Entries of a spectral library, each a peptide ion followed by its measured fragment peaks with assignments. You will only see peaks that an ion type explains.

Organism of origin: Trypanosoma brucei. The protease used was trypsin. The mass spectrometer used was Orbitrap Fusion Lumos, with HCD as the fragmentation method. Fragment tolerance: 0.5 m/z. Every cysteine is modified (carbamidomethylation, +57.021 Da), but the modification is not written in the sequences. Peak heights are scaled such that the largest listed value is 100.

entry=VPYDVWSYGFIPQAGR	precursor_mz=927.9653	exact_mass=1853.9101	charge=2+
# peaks
159.04 : 27 (imm(W))
169.07 : 31 (a2)
175.17 : 17 (y1)
197.11 : 26 (b2)
447.26 : 29 (a4)
475.30 : 92 (b4)
476.27 : 22 (b4 isotope)
511.22 : 22 (y5-NH3)
528.33 : 95 (y5)
529.26 : 30 (y5 isotope)
546.38 : 24 (a5)
574.33 : 38 (b5)
641.36 : 26 (y6 or y11++)
732.36 : 20 (a6)
845.51 : 56 (y8)
1008.55 : 43 (y9)
1009.61 : 28 (y9 isotope)
1095.60 : 86 (y10)
1096.63 : 62 (y10 isotope)
1281.73 : 100 (y11)
1282.73 : 83 (y11 isotope)
1380.77 : 29 (y12)
1381.79 : 22 (y12 isotope)
1495.84 : 29 (y13)
1496.82 : 23 (y13 isotope)
Posterior probability: 99%

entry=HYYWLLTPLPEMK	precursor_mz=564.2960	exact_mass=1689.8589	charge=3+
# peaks
147.12 : 10 (y1)
159.04 : 10 (imm(W))
273.13 : 13 (a2)
278.20 : 32 (y2)
301.14 : 28 (b2)
357.91 : 26 (y6++)
389.21 : 5 (y3-H2O)
407.21 : 7 (y3)
446.19 : 18 (b3-H2O)
447.19 : 6 (b3-H2O isotope)
464.23 : 22 (b3)
465.32 : 9 (b3 isotope)
486.21 : 6 (y4-H2O)
504.26 : 100 (y4)
505.25 : 23 (y4 isotope)
617.40 : 11 (y5)
622.26 : 9 (a4)
650.27 : 27 (b4)
651.29 : 10 (b4 isotope)
714.45 : 41 (y6)
715.42 : 18 (y6 isotope)
735.43 : 11 (a5)
763.39 : 40 (b5)
764.38 : 21 (b5 isotope)
815.47 : 12 (y7)
816.45 : 6 (y7 isotope)
876.51 : 10 (b6)
877.55 : 6 (b6 isotope)
Posterior probability: 99%

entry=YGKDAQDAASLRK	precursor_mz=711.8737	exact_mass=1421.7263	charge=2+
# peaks
129.16 : 93 (y1-H2O)
349.24 : 14 (b3)
446.30 : 18 (b4-H2O)
464.27 : 45 (b4)
465.23 : 13 (b4 isotope)
503.34 : 15 (y4)
507.32 : 12 (a5)
517.38 : 27 (b5-H2O)
535.30 : 26 (b5)
536.44 : 11 (b5 isotope)
574.42 : 23 (y5)
575.38 : 10 (y5 isotope)
601.98 : 53 (y11++)
630.58 : 63 (y12++)
645.47 : 61 (y6)
646.40 : 26 (y6 isotope)
760.48 : 60 (y7)
761.48 : 24 (y7 isotope)
778.38 : 12 (b7)
831.48 : 14 (b8-H2O)
888.58 : 47 (y8)
889.57 : 19 (y8 isotope)
959.63 : 67 (y9)
960.64 : 30 (y9 isotope)
1074.65 : 100 (y10)
1075.70 : 54 (y10 isotope)
Posterior probability: 99%

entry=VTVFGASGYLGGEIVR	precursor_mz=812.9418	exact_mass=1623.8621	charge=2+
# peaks
136.10 : 8 (imm(Y))
173.17 : 17 (a2)
175.18 : 14 (y1)
183.15 : 28 (b2-H2O)
201.16 : 26 (b2)
272.23 : 6 (a3)
274.18 : 7 (y2)
282.21 : 53 (b3-H2O)
300.26 : 11 (b3)
387.26 : 17 (y3)
419.30 : 7 (a4)
476.33 : 6 (a5)
557.35 : 6 (b6-H2O)
573.37 : 11 (y5)
630.41 : 43 (y6)
631.37 : 14 (y6 isotope)
654.40 : 7 (y13-H2O++)
663.39 : 7 (y13++)
743.54 : 33 (y7)
744.56 : 11 (y7 isotope)
906.61 : 19 (y8)
907.61 : 8 (y8 isotope)
963.62 : 54 (y9)
964.62 : 18 (y9 isotope)
977.58 : 6 (b10-H2O)
1050.63 : 73 (y10)
1051.60 : 32 (y10 isotope)
1121.67 : 32 (y11)
1122.69 : 14 (y11 isotope)
1178.68 : 100 (y12)
1179.68 : 53 (y12 isotope)
1325.73 : 66 (y13)
1326.75 : 42 (y13 isotope)
1424.84 : 12 (y14)
1425.88 : 9 (y14 isotope)
Posterior probability: 99%

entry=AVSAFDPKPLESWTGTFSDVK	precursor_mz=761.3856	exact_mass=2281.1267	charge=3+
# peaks
159.10 : 100 (imm(W))
171.12 : 52 (b2)
228.16 : 17 (y2-H2O)
240.16 : 26 (b3-H2O)
246.20 : 46 (y2)
258.12 : 24 (b3)
311.24 : 20 (b4-H2O)
329.27 : 13 (b4)
361.26 : 13 (y3)
448.22 : 22 (y4)
573.28 : 11 (b6-H2O)
591.36 : 12 (b6)
595.34 : 18 (y5)
629.29 : 12 (y11++)
679.35 : 15 (y6-NH3)
696.40 : 20 (y6)
753.42 : 49 (y7)
754.41 : 22 (y7 isotope)
836.42 : 13 (y8-H2O)
846.68 : 70 (y15++)
854.48 : 60 (y8)
855.50 : 19 (y8 isotope)
977.63 : 12 (y17++)
1040.63 : 14 (y9)
1056.79 : 41 (y19++)
1127.58 : 26 (y10)
1128.60 : 11 (y10 isotope)
1242.69 : 10 (b12)
1256.63 : 13 (y11)
1466.79 : 64 (y13)
1467.78 : 46 (y13 isotope)
Posterior probability: 99%